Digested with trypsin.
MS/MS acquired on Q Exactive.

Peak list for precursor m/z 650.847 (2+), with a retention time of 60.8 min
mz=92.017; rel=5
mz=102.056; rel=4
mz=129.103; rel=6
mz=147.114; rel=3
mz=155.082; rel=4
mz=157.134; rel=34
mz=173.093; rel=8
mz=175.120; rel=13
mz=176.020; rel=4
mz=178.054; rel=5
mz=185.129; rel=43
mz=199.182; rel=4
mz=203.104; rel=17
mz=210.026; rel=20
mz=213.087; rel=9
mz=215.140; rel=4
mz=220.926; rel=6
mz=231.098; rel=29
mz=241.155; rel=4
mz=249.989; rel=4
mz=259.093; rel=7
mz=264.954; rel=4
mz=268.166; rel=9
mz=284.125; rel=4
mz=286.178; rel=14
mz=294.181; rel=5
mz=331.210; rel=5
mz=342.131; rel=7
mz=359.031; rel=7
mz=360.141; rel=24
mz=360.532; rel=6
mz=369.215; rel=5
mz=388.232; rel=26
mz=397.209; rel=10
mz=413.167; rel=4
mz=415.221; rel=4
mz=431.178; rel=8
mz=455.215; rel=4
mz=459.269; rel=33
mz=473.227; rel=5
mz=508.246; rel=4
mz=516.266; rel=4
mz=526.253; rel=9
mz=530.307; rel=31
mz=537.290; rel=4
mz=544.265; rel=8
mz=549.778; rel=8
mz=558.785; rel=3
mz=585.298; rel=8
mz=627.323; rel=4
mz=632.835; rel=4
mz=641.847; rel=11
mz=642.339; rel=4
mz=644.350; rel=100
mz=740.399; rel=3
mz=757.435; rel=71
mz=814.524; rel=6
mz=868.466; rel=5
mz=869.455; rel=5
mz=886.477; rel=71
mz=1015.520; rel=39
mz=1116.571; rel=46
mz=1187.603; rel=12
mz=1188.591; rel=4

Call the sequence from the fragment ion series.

The uncharged mass of the precursor at m/z 650.847 (2+) is 1299.679 Da.

y series, reading in from the C-terminus, initial value water plus a proton (19.018):
y1 175.120: +156.102 = R
y ion 331.210: +156.090 = maybe R, or G + V; order not shown
y ion 388.232: +57.022 = G
y ion 459.269: +71.037 = A
y ion 530.307: +71.038 = A
y ion 644.350: +114.043 = N
y ion 757.435: +113.085 = L/I
y ion 886.477: +129.042 = E
y ion 1015.520: +129.043 = E
y ion 1116.571: +101.051 = T
y ion 1187.603: +71.032 = A
Mass difference, last y ion to MH+: 113.08 = L/I

b ladder as read from the N-terminus, with a proton (1.007) as the base:
b2 185.129: +184.122 = maybe A + L/I; order not shown
b3 286.178: +101.049 = T
b4 415.221: +129.043 = E
b5 544.265: +129.044 = E

Putting the steps together: LATEELNAAG[gap 156.090]R. This is not a full sequence. I and L are not distinguished.

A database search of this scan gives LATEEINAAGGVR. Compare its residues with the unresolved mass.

GV accounts for the 156.090 gap (calc. 156.090).
Whole peptide: calculated 1299.678 Da, measured 1299.679.

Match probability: 99%
Peak identities: 175.12: y1, 331.21: y3, 388.23: y4, 459.27: y5, 530.31: y6, 644.35: y7, 757.44: y8, 886.48: y9, 1015.52: y10, 1116.57: y11, 558.79: y11++, 1187.60: y12, 185.13: b2, 286.18: b3, 415.22: b4, 544.27: b5, 627.32: y7-NH3, 868.47: y9-H2O, 869.46: y9-NH3, 549.78: y11-H2O++, 585.30: y12-H2O++, 268.17: b3-H2O, 397.21: b4-H2O, 526.25: b5-H2O, 157.13: a2, 516.27: a5, 641.85: precursor-H2O++, 642.34: precursor-NH3++, 155.08: int(AT-H2O), 173.09: int(AT), 203.10: int(TE-CO), 213.09: int(TE-H2O), 231.10: int(TE), 259.09: int(EE), 342.13: int(TEE-H2O), 360.14: int(TEE), 431.18: int(ATEE), 473.23: int(TEEI), 102.06: imm E